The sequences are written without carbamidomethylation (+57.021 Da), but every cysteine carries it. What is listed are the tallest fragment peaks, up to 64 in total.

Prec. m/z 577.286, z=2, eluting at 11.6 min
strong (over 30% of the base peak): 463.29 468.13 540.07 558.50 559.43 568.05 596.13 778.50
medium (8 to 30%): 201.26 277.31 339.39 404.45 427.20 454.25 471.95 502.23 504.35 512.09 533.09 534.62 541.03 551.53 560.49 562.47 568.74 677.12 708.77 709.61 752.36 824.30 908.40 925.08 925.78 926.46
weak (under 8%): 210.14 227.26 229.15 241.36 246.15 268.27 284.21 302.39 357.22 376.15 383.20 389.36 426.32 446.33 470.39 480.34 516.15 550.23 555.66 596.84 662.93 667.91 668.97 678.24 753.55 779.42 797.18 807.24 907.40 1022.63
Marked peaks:
ion	m/z
y2	210.14
y3	339.39
y4	468.13
y5	596.13
y6	709.61
y7	824.30
y8^2	463.29
b2	229.15
b5	558.50
y8-18	907.40
y8-17	908.40
b4-18	427.20
b8-18	926.46
a2	201.26
a3	302.39
prec-18^2	568.05
Ranked matches: {"EVTDLQEEGK[+6.0201]": "99%"}
Modifications: a heavy SILAC label on K10
Elemental formula: C41[13C]6H78N12O21
Share of listed intensity explained: 40%
Cleavages seen: 7 of 9
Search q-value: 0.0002
Protein match: Beta-parvin (Parvb, Q9ES46)
Location: 38-47
Observed mass: 1152.557 Da
Order not fixed by the main ion series: E1-V2, G9-K10

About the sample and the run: The material is from Mus musculus. Recorded for this sample: strain: TtT/GF; material: cultured cells; silac mix: vehicle (light) and TGFβ (heavy); fraction: fraction 1. Peptides were produced with trypsin as the protease. Spectra were acquired on LTQ Orbitrap. Fragments were measured at unit resolution, so match them within 0.5 m/z.